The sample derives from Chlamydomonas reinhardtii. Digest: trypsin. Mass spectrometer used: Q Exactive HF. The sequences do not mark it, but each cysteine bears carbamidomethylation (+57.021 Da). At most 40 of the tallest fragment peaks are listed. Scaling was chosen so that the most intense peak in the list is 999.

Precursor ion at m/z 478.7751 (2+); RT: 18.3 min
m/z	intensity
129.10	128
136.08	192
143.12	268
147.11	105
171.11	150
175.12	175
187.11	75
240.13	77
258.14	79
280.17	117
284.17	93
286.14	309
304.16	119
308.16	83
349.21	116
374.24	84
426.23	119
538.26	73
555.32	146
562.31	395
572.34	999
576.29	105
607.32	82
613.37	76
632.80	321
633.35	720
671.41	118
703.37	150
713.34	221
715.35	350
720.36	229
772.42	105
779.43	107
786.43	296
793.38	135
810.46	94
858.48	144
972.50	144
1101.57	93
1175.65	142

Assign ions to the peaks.
y_1 +K (147.11), y_3 +VQ (374.24), y_5 +PT (572.34), y_6 +V (671.41), y_7 +D (786.43), b_2 +GL (171.11), b_3 +D (286.14), y_1-H2O (129.10), a_2 (143.12), a_3 (258.14), internal-PTVQ (426.23)

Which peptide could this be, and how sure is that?
GLDVPTVQK (confidence 99%)

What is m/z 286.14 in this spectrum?
m/z 286.14 is identified as b_3, representing the first 3 residues (GLD), charge 1+.

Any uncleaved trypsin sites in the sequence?
No missed cleavages.

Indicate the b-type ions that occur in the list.
b2 and b3.

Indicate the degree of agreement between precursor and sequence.
From the calculated m/z, 478.7742, an error of +1.9 ppm follows.